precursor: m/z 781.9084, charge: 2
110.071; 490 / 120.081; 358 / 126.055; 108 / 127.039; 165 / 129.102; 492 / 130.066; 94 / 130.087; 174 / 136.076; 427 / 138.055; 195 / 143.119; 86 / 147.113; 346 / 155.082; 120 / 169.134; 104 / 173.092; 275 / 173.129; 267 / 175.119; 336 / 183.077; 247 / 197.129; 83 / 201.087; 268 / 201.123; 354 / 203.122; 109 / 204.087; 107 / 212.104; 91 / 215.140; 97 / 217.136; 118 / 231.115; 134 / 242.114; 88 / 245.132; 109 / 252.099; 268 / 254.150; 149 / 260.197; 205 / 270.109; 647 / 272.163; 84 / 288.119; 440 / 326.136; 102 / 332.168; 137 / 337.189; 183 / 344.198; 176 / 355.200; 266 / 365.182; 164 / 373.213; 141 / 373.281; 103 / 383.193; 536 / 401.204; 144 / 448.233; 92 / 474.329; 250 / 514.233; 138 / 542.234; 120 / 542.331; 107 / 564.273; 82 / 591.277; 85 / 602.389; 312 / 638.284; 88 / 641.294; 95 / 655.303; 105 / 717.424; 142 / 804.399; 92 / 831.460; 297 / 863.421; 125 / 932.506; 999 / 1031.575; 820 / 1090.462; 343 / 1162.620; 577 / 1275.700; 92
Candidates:
1) EASLMVTNDGATILK - 0.99
Modified residues: none
Calculated mass: 1561.8022 Da
Error: +0.1 ppm
Explained intensity: 62%
Backbone bonds with an ion: 11 of 14
Source protein: T-complex protein 1 subunit beta (CCT2, A0A5F9DM38)
Protein's organism: Oryctolagus cuniculus
Ion assignments: 129.102 = y1-H2O; 130.087 = y1-NH3; 147.113 = y1; 173.092 = a2; 173.129 = internal SL-CO; 183.077 = b2-H2O; 197.129 = internal TI-H2O; 201.087 = b2; 201.123 = internal SL; 203.122 = internal MV-CO; 215.140 = internal TI; 217.136 = internal LM-CO; 231.115 = internal MV; 245.132 = internal LM; 254.150 = internal ASL-H2O; 260.197 = y2; 270.109 = b3-H2O; 272.163 = internal ASL; 288.119 = b3; 344.198 = internal LMV; 373.281 = y3; 383.193 = b4-H2O; 401.204 = b4; 474.329 = y4; 514.233 = b5-H2O; 602.389 = y6; 831.460 = y8; 932.506 = y9; 1031.575 = y10; 1162.620 = y11; 1275.700 = y12

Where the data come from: Derived from Oryctolagus cuniculus. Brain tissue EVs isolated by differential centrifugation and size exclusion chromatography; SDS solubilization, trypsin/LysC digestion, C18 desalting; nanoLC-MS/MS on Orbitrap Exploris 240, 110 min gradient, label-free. Recorded for this sample: material: brain-derived extracellular vesicles. For digestion, trypsin was used. Which instrument? Orbitrap Exploris 240.